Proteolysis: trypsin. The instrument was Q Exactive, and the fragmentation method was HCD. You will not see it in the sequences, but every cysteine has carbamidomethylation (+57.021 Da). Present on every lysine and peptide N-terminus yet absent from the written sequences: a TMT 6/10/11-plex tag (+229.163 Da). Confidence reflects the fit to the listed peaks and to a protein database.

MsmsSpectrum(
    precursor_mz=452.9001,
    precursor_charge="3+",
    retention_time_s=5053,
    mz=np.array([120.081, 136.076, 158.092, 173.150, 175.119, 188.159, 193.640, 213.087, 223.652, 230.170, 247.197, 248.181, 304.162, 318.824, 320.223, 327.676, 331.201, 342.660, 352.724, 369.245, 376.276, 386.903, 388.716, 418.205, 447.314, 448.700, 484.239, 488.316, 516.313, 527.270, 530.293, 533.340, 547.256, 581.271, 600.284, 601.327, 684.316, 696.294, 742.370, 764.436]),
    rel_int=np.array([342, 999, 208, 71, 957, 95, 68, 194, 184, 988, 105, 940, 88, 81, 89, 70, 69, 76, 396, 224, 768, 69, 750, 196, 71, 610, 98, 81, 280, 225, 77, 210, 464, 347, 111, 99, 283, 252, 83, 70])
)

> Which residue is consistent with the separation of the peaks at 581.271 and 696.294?
Observed difference: 115.023. Matching residue: aspartate (D). Residue mass: 115.027.

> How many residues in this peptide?
Residues: 8.

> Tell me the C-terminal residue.
R = arginine.

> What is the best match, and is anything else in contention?
  RFQDYNER	99%

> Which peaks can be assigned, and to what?
imm Y 136.076
intact tag 230.170
y1 175.119
b4++ 388.716
y4 581.271
imm F 120.081
b2-NH3 516.313
y5 696.294
b6++ 527.270
b2 533.340
y1-NH3 158.092
y3 418.205
y2 304.162
b3++ 331.201
b1++ 193.640

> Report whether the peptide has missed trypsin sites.
1: after R1.

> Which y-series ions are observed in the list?
y1, y2, y3, y4 and y5.